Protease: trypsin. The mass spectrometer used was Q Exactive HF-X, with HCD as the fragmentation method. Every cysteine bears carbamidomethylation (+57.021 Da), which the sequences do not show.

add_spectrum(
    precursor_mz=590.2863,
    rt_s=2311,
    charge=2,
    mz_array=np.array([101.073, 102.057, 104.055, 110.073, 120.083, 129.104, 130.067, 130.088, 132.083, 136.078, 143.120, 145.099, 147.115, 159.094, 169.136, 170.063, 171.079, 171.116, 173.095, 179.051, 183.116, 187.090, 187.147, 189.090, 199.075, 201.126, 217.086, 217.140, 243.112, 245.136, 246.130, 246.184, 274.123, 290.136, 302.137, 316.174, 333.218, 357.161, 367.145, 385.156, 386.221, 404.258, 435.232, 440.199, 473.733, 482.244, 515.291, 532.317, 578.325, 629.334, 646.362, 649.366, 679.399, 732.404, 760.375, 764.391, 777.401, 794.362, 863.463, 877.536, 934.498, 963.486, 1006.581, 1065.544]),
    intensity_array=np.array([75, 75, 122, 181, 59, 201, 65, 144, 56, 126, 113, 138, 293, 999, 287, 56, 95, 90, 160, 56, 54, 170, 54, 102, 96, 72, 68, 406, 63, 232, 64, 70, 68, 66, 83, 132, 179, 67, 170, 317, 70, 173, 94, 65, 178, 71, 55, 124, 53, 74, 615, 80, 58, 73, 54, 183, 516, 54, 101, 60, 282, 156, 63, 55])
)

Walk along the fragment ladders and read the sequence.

Precursor m/z 590.2863, charge 2+, neutral mass 1178.558 Da.

The y series is read from the C-terminus and starts from water plus a proton (19.018):
y1 147.115: +128.097 = K
y2 246.184: +99.069 = V
y3 333.218: +87.034 = S
y4 404.258: +71.040 = A
y5 532.317: +128.059 = Q
y6 646.362: +114.045 = N
y7 777.401: +131.039 = M
y8 963.486: +186.085 = W
From: last y ion; to: whole peptide (MH+); difference: 216.08 = a mass that would fit D + T, or E + S

These singly charged ions give only part of the sequence: <gap 216.08>WMNQASVK.

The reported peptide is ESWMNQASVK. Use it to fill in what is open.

- ES: calculated 216.075, observed 216.08
Whole peptide: calculated 1178.539 Da, measured 1178.558.

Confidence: 0.99
Identified fragments:
| m/z | ion |
|---|---|
| 101.073 | Q immonium |
| 102.057 | a1 |
| 104.055 | M immonium |
| 129.104 | y1-18 |
| 130.088 | y1-17 |
| 147.115 | y1 |
| 159.094 | W immonium |
| 189.090 | a2 |
| 199.075 | b2-18 |
| 217.086 | b2 |
| 243.112 | internal NQ |
| 246.184 | y2 |
| 274.123 | internal SW |
| 333.218 | y3 |
| 385.156 | b3-18 |
| 404.258 | y4 |
| 473.733 | y8-17^2 |
| 482.244 | y8^2 |
| 515.291 | y5-17 |
| 532.317 | y5 |
| 629.334 | y6-17 |
| 646.362 | y6 |
| 760.375 | y7-17 |
| 777.401 | y7 |
| 963.486 | y8 |